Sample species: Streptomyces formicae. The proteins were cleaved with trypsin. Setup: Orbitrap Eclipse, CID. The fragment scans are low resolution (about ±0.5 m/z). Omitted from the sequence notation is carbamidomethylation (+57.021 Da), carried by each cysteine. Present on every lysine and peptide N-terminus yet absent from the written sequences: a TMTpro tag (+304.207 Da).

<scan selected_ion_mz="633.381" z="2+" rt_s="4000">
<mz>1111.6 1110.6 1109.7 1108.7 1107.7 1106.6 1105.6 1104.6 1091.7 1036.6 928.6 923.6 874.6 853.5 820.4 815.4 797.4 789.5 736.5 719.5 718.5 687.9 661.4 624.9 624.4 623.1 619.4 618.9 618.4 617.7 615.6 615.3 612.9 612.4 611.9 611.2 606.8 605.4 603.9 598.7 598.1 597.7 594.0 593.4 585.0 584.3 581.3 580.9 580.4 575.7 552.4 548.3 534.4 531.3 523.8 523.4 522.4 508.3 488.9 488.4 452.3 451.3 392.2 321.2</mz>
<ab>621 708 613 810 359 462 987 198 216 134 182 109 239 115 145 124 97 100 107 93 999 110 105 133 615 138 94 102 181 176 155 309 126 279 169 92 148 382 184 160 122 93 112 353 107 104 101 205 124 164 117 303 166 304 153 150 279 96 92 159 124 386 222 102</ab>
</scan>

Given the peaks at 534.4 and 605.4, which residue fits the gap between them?
Delta = 71.0; match: alanine (A) (residue mass 71.0).

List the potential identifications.
  SAAALPLYR, probability 99%

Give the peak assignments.
718.5	b(5)
624.4	parent-H2O 2+
451.3	y(3)
605.4	b(4)
548.3	y(4)
874.6	y(8)
392.2	b(1)
1091.7	b(8)
928.6	b(7)
534.4	b(3)
452.3	y(3) iso1
661.4	y(5)
321.2	y(2)-NH3
719.5	b(5) iso1

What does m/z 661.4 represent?
You are looking at y(5) at m/z 661.4, which corresponds to the last 5 residues (LPLYR), charge 1+.

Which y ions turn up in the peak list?
y3, y4, y5 and y8.

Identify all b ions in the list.
b1, b3, b4, b5, b7 and b8.